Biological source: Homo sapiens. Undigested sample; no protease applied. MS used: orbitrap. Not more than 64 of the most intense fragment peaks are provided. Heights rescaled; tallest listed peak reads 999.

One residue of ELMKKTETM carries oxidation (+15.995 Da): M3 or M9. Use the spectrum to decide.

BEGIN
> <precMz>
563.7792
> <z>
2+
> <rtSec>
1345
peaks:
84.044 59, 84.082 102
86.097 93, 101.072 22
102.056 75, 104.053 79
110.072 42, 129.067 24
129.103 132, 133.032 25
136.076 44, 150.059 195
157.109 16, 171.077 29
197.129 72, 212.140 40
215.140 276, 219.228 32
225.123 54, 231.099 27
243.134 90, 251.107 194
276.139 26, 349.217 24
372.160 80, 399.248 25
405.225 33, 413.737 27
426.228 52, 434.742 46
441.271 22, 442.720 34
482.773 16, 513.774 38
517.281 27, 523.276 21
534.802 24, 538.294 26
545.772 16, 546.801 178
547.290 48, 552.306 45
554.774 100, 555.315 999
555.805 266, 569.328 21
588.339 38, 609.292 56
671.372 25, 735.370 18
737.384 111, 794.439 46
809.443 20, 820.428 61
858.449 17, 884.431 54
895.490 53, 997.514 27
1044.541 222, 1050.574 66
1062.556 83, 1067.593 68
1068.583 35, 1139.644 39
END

Assigned site M3: ELM[Oxidation]KKTETM. On the basis of y_1 at 150.059, y_2 at 251.107 and y_6 at 737.384, the site that fits is M3, not M9.

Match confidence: 0.99
Fragment matches: 84.044 is imm(E-H2O), 84.082 is imm(K-NH3), 86.097 is imm(L/I), 102.056 is a_1, 104.053 is imm(M), 150.059 is y_1, 215.140 is a_2, 225.123 is b_2-H2O, 243.134 is b_2, 251.107 is y_2, 372.160 is b_3-H2O, 442.720 is y_7++, 554.774 is precursor-H2O++, 609.292 is y_5, 737.384 is y_6, 820.428 is y_7-CH4SO, 858.449 is b_7-H2O, 884.431 is y_7, 997.514 is y_8